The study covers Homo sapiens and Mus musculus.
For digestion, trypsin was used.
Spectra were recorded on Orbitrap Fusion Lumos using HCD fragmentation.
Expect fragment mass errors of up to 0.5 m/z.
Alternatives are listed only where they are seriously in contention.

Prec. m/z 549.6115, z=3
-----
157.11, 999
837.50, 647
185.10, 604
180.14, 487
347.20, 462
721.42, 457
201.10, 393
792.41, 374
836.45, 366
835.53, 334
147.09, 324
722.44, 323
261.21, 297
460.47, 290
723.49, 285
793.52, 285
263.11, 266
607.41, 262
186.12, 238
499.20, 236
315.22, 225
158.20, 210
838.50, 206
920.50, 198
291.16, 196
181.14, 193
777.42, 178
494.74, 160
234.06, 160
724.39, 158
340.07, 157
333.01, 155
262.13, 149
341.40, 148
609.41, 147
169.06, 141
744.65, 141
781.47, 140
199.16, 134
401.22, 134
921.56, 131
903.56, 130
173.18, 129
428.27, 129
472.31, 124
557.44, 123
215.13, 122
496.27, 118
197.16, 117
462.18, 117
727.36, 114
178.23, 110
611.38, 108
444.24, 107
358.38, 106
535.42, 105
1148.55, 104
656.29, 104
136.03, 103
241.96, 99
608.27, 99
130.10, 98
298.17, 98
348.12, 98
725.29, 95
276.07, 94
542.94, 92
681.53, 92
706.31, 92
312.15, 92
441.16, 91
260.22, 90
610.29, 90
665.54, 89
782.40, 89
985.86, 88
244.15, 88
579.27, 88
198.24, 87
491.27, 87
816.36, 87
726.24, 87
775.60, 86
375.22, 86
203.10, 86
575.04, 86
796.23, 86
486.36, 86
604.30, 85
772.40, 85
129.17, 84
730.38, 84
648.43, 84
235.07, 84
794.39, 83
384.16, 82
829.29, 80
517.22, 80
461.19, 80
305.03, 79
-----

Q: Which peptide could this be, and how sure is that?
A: AIANEC[+125.0477]QANFISIK, 99%

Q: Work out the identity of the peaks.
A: 130.10: y1-NH3, 147.09: y1, 157.11: a2, 185.10: b2, 260.22: y2, 347.20: y3, 428.27: b7++, 499.20: b5, 575.04: y9++, 607.41: y5, 608.27: y5 isotope, 721.42: y6, 727.36: b6, 792.41: y7, 920.50: y8, 921.56: y8 isotope, 1148.55: y9

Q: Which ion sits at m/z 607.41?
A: The ion observed at m/z 607.41 is y5. It represents the last 5 residues (FISIK), charge 1+.

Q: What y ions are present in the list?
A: y1, y2, y3, y5, y6, y7, y8 and y9.

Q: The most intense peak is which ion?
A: m/z 157.11, ion a2, the first 2 residues (AI), charge 1+, minus CO.

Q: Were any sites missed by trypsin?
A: There are none.